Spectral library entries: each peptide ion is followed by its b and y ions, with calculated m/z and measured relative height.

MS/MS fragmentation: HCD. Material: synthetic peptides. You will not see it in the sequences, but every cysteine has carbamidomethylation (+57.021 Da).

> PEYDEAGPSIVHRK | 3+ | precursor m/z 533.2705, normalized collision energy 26
MZ 147.113 INT 58 [y1]
MZ 227.103 INT 356 [b2]
MZ 270.174 INT 49 [y4++]
MZ 303.214 INT 35 [y2]
MZ 326.716 INT 25 [y5++]
MZ 370.232 INT 22 [y6++]
MZ 390.166 INT 55 [b3]
MZ 418.759 INT 160 [y7++]
MZ 440.273 INT 170 [y3]
MZ 447.269 INT 162 [y8++]
MZ 482.788 INT 109 [y9++]
MZ 505.193 INT 54 [b4]
MZ 539.341 INT 205 [y4]
MZ 547.309 INT 99 [y10++]
MZ 604.823 INT 221 [y11++]
MZ 634.235 INT 72 [b5]
MZ 652.425 INT 75 [y5]
MZ 686.354 INT 999 [y12++]
MZ 705.273 INT 45 [b6]
MZ 726.349 INT 24 [b13++]
MZ 739.457 INT 106 [y6]
MZ 750.876 INT 401 [y13++]
MZ 762.294 INT 92 [b7]
MZ 836.510 INT 79 [y7]
MZ 893.532 INT 57 [y8]
MZ 946.379 INT 49 [b9]
MZ 964.569 INT 18 [y9]
MZ 1059.463 INT 17 [b10]

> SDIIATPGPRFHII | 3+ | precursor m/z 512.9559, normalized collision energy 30
MZ 132.102 INT 93 [y1]
MZ 203.066 INT 319 [b2]
MZ 245.186 INT 114 [y2]
MZ 316.150 INT 375 [b3]
MZ 429.234 INT 36 [b4]
MZ 468.774 INT 999 [y8++]
MZ 519.298 INT 324 [y9++]
MZ 554.817 INT 509 [y10++]
MZ 611.359 INT 494 [y11++]
MZ 667.901 INT 94 [y12++]
MZ 782.467 INT 36 [y6]
MZ 839.489 INT 62 [y7]
MZ 936.541 INT 493 [y8]
MZ 1037.589 INT 64 [y9]
MZ 1108.626 INT 83 [y10]

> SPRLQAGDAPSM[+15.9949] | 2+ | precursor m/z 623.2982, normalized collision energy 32
MZ 166.053 INT 306 [y1]
MZ 185.092 INT 82 [b2]
MZ 253.085 INT 259 [y2]
MZ 327.190 INT 5 [b6++]
MZ 341.193 INT 34 [b3]
MZ 350.138 INT 879 [y3]
MZ 355.701 INT 2 [b7++]
MZ 413.214 INT 52 [b8++]
MZ 421.175 INT 78 [y4]
MZ 448.733 INT 22 [b9++]
MZ 454.277 INT 25 [b4]
MZ 497.259 INT 14 [b10++]
MZ 540.775 INT 4 [b11++]
MZ 582.336 INT 82 [b5]
MZ 593.224 INT 6 [y6]
MZ 653.373 INT 58 [b6]
MZ 664.261 INT 11 [y7]
MZ 710.394 INT 37 [b7]
MZ 825.421 INT 999 [b8]
MZ 896.458 INT 815 [b9]
MZ 905.403 INT 2 [y9]
MZ 993.511 INT 6 [b10]
MZ 1061.504 INT 3 [y10]
MZ 1080.543 INT 88 [b11]

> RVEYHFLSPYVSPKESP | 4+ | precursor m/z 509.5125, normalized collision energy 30
MZ 116.071 INT 378 [y1]
MZ 279.150 INT 109 [y5++]
MZ 322.666 INT 103 [y6++]
MZ 343.174 INT 203 [b5++]
MZ 416.709 INT 253 [b6++]
MZ 460.240 INT 118 [y4]
MZ 473.251 INT 245 [b7++]
MZ 516.767 INT 999 [b8++]
MZ 557.293 INT 455 [y5]
MZ 565.293 INT 275 [b9++]
MZ 644.325 INT 409 [y6]
MZ 646.825 INT 427 [b10++]
MZ 685.342 INT 132 [b5]
MZ 696.359 INT 91 [b11++]
MZ 832.410 INT 54 [b6]
MZ 945.494 INT 95 [b7]
MZ 1032.526 INT 107 [b8]

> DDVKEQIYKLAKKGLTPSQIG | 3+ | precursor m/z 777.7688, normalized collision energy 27
MZ 189.123 INT 191 [y2]
MZ 231.061 INT 58 [b2]
MZ 317.182 INT 34 [y3]
MZ 330.130 INT 43 [b3]
MZ 404.214 INT 9 [y4]
MZ 458.225 INT 15 [b4]
MZ 501.267 INT 158 [y5]
MZ 587.267 INT 52 [b5]
MZ 602.314 INT 51 [y6]
MZ 606.869 INT 10 [y12++]
MZ 616.830 INT 53 [b10++]
MZ 652.348 INT 29 [b11++]
MZ 670.917 INT 14 [y13++]
MZ 715.398 INT 999 [y7]
MZ 716.396 INT 34 [b12++]
MZ 752.448 INT 19 [y14++]
MZ 772.420 INT 292 [y8]
MZ 780.443 INT 36 [b13++]
MZ 808.954 INT 26 [b14++]
MZ 828.410 INT 76 [b7]
MZ 865.496 INT 85 [b15++]
MZ 873.020 INT 26 [y16++]
MZ 900.515 INT 61 [y9]
MZ 916.020 INT 296 [b16++]
MZ 937.541 INT 105 [y17++]
MZ 991.473 INT 54 [b8]
MZ 1001.588 INT 78 [y18++]
MZ 1008.062 INT 85 [b18++]
MZ 1028.610 INT 31 [y10]
MZ 1051.123 INT 12 [y19++]
MZ 1072.092 INT 388 [b19++]
MZ 1099.647 INT 29 [y11]
MZ 1119.568 INT 29 [b9]
MZ 1212.731 INT 15 [y12]
MZ 1232.652 INT 16 [b10]
MZ 1303.689 INT 24 [b11]

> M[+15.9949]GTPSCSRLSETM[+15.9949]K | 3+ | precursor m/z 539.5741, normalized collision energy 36
MZ 147.113 INT 390 [y1]
MZ 205.064 INT 922 [b2]
MZ 294.148 INT 222 [y2]
MZ 306.112 INT 234 [b3]
MZ 395.196 INT 142 [y3]
MZ 484.247 INT 35 [y8++]
MZ 564.263 INT 52 [y9++]
MZ 607.779 INT 320 [y10++]
MZ 611.271 INT 42 [y5]
MZ 656.305 INT 999 [y11++]
MZ 735.340 INT 48 [y13++]
MZ 1214.550 INT 39 [y10]

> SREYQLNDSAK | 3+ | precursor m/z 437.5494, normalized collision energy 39
MZ 147.113 INT 999 [y1]
MZ 218.150 INT 401 [y2]
MZ 244.140 INT 405 [b2]
MZ 305.182 INT 616 [y3]
MZ 373.183 INT 844 [b3]
MZ 420.209 INT 304 [y4]
MZ 534.252 INT 451 [y5]
MZ 534.254 INT 451 [y9++]
MZ 536.246 INT 724 [b4]
MZ 647.336 INT 180 [y6]
MZ 664.305 INT 569 [b5]